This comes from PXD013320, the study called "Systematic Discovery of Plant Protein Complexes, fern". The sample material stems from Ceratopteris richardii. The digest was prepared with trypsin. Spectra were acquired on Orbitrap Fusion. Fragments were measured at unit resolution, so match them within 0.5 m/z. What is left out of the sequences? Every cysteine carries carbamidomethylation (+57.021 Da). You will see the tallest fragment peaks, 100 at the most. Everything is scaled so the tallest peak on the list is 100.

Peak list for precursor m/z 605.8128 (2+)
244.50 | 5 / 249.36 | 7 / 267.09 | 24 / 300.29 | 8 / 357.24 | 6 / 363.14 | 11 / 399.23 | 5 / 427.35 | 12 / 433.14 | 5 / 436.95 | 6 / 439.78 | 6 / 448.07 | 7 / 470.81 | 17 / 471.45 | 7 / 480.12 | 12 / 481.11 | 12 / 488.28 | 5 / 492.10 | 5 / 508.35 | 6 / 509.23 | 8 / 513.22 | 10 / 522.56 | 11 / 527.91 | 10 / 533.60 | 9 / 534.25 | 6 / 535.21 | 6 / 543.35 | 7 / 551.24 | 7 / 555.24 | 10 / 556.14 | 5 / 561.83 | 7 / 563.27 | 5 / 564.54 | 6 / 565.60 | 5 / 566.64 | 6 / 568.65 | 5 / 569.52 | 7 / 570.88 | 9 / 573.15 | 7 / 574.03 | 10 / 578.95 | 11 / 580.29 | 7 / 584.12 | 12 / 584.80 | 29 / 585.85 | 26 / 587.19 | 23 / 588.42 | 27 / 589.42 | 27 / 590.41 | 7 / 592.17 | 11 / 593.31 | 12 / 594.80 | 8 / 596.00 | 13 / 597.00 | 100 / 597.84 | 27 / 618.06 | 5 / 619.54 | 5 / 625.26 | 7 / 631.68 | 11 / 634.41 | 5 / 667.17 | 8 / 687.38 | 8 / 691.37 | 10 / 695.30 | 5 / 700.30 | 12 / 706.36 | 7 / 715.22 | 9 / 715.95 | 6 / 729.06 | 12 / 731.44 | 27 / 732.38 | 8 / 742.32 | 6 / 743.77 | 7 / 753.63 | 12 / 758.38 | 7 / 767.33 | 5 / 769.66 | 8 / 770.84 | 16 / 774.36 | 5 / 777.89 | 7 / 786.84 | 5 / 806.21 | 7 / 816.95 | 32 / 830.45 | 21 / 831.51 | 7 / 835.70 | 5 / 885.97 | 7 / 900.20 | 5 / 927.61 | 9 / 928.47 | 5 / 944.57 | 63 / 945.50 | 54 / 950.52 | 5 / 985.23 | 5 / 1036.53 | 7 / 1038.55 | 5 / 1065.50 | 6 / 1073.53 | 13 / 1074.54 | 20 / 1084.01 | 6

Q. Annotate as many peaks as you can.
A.
- 731.44: y6
- 830.45: y7
- 944.57: y8
- 1073.53: y9
- 267.09: b2
- 480.12: b4
- 1036.53: b9
- 363.14: b3-H2O
- 592.17: b5-NH3
- 597.00: precursor-H2O^2
- 732.38: y6 13C
- 831.51: y7 13C

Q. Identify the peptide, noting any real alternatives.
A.
- HENVESLLNR, very high

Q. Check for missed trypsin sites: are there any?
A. There are none.

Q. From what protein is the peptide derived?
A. Ion transport domain-containing protein (KP509_31G023000, A0A8T2QY69), residues 709 to 718.

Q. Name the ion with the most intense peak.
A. The peak at m/z 597.00 belongs to precursor-H2O^2, i.e. the whole peptide after loss of water.

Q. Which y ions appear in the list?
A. y6, y7, y8 and y9.